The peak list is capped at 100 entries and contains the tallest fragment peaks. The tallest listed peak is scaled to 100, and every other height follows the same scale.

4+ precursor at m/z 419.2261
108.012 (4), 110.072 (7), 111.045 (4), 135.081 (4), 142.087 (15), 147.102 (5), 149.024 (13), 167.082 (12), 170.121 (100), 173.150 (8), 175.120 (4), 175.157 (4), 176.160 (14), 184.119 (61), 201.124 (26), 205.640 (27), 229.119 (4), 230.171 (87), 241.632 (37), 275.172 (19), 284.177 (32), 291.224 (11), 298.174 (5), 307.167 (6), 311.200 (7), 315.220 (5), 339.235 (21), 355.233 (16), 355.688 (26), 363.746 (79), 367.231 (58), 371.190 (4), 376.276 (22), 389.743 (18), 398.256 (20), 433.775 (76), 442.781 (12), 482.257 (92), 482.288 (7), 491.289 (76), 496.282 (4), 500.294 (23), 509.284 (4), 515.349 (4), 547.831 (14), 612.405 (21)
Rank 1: (tmt)-HDLDAS(ph)PPRK(tmt)
Match confidence: near certain
Modified residues: a TMT 6/10/11-plex tag on the N-terminus, phosphorylation on S6 and a TMT 6/10/11-plex tag on K10
Molecular formula: C64[13C]8H119N18[15N]2O23P
Bond coverage: 7 of 9
Assignments: 110.072 is imm. H | 184.119 is b1++ | 201.124 is internal DL-CO | 229.119 is internal DL | 230.171 is intact tag | 241.632 is b2++ | 298.174 is b3++ | 315.220 is y3++ | 339.235 is a1+ | 355.233 is y4-NH3++ | 355.688 is b4++ | 363.746 is y4++ | 367.231 is b1+ | 376.276 is y1+ | 398.256 is y5-H3PO4++ | 433.775 is y6-H3PO4++ | 482.257 is b2+ | 491.289 is y7-H3PO4++ | 515.349 is y2-NH3+ | 547.831 is y8-H3PO4++ | 612.405 is y3-NH3+

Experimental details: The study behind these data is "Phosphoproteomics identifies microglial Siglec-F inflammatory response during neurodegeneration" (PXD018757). Sample origin: Mus musculus. Conditions of this sample: method: TMT labelled, phosphopeptide enrichment, LC-MS/MS. Digestion protease: trypsin. These are HCD spectra.